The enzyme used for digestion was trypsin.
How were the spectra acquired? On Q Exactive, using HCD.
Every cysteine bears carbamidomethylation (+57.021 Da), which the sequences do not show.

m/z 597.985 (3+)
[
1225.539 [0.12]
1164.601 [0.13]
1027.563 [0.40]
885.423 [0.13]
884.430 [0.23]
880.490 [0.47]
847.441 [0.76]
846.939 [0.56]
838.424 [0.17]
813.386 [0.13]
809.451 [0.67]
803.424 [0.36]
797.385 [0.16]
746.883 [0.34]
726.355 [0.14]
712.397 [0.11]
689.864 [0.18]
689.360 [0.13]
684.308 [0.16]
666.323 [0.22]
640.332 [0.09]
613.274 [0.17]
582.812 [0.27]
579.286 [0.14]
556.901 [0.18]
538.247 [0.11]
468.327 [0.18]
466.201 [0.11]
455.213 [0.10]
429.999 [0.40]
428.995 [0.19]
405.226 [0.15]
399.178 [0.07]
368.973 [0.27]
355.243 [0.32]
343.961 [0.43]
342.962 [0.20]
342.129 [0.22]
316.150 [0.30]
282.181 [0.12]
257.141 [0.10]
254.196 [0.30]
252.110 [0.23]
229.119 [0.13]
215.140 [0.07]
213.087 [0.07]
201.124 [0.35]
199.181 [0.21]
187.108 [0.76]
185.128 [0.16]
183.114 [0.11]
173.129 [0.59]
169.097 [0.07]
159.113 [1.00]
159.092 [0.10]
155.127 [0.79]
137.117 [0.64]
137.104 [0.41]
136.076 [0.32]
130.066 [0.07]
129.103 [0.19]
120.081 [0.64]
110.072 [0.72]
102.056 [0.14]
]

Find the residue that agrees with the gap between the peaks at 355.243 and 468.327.
The gap is 113.084, which matches leucine or isoleucine (L/I), residue mass 113.084.

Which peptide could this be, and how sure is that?
VSLDVNHFAPDELTVK[Label:13C(6)15N(2)]
Confidence: 99%

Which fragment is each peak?
* 102.056 = imm E
* 110.072 = imm H
* 120.081 = imm F
* 137.117 = y1-H2O
* 155.127 = y1
* 159.113 = a2
* 169.097 = b2-H2O
* 173.129 = int. SL-CO
* 183.114 = int. SL-H2O
* 187.108 = b2
* 201.124 = int. SL
* 213.087 = int. PD
* 215.140 = int. LT
* 229.119 = int. LD
* 252.110 = int. NH
* 254.196 = y2
* 282.181 = b3-H2O
* 316.150 = int. SLD
* 342.129 = int. PDE
* 355.243 = y3
* 399.178 = int. NHF
* 405.226 = y7 2+
* 455.213 = int. PDEL
* 468.327 = y4
* 582.812 = y10 2+
* 689.360 = y12 2+
* 689.864 = y12 2+ 13C
* 712.397 = y6
* 746.883 = y13 2+
* 803.424 = y14 2+
* 809.451 = y7
* 838.424 = y15-NH3 2+
* 846.939 = y15 2+
* 847.441 = y15 2+ 13C
* 880.490 = y8
* 1027.563 = y9

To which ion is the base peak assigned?
That's a2 at m/z 159.113, in other words the first 2 residues (VS), charge 1+, minus CO.

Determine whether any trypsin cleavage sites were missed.
There are none.